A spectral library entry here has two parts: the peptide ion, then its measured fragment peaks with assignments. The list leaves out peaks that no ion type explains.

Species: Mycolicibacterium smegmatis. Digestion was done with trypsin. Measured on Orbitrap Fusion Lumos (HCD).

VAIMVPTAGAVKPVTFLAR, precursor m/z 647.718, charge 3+
1030.634: 0.09 y9, 931.570: 0.10 y8, 829.975: 0.18 y16(2+) M+1, 829.473: 0.16 y16(2+), 803.475: 0.16 y7
764.456: 0.28 y15(2+) M+1, 763.951: 0.25 y15(2+), 714.419: 1.00 y14(2+), 665.892: 0.10 y13(2+), 615.370: 0.13 y12(2+)
497.268: 0.07 internal-PTAGAV, 415.236: 0.07 b4, 398.203: 0.10 internal-PTAGA, 387.242: 0.06 a4, 316.169: 0.07 internal-AIM
284.196: 0.17 b3, 245.130: 0.11 internal-IM, 228.133: 0.05 internal-GAV, 217.135: 0.07 internal-IM-CO, 171.112: 0.15 b2
ID confidence: almost certain

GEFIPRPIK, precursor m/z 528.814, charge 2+
910.511: 0.03 b8, 882.516: 0.02 a8, 870.552: 0.13 y7, 723.484: 0.13 y6, 700.374: 0.01 b6
610.401: 1.00 y5, 593.376: 0.03 y5-NH3, 513.348: 0.02 y4, 500.301: 0.02 y8(2+), 447.222: 0.02 b4
435.780: 0.09 y7(2+), 419.227: 0.04 a4, 362.246: 0.03 y6(2+), 357.248: 0.02 y3, 334.139: 0.43 b3
306.144: 0.02 a3, 305.704: 0.05 y5(2+), 261.159: 0.03 internal-FI, 254.160: 0.05 internal-PR, 233.164: 0.14 internal-FI-CO
187.071: 0.19 b2, 159.076: 0.09 a2, 147.112: 0.05 y1, 130.086: 0.02 y1-NH3, 120.080: 0.27 imm(F)
ID confidence: almost certain

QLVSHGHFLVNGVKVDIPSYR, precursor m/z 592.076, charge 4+
977.539: 0.15 y8, 889.426: 0.13 b8-NH3, 857.454: 0.21 b16-NH3(2+), 849.443: 0.29 y7, 803.946: 0.19 y14(2+)
750.377: 0.38 y6, 708.713: 0.19 y19(3+), 673.870: 0.24 y12(2+), 636.826: 0.30 b12-NH3(2+), 635.348: 0.25 y5
587.819: 1.00 parent-NH3(4+), 587.569: 0.62 parent-H2O(4+), 522.264: 0.88 y4, 341.217: 0.13 b3, 261.635: 0.23 y4(2+)
214.154: 0.20 a2, 175.118: 0.17 y1
ID confidence: almost certain

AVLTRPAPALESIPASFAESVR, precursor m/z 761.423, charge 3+
1319.757: 0.10 b13, 1206.682: 0.10 b12, 1188.669: 0.18 b12-H2O, 990.603: 0.08 b10, 963.485: 1.00 y9
877.521: 0.16 b9, 866.430: 0.07 y8, 795.396: 0.13 y7, 709.433: 0.09 b7, 708.363: 0.05 y6
603.841: 0.04 b12(2+), 594.838: 0.14 b12-H2O(2+), 561.296: 0.04 y5, 541.342: 0.03 b5, 495.806: 0.06 b10(2+)
490.258: 0.04 y4, 482.247: 0.23 y9(2+), 240.135: 0.03 internal-APA, 201.122: 0.04 internal-SI, 173.128: 0.05 internal-SI-CO
171.112: 0.03 b2, 169.096: 0.07 internal-PA
ID confidence: almost certain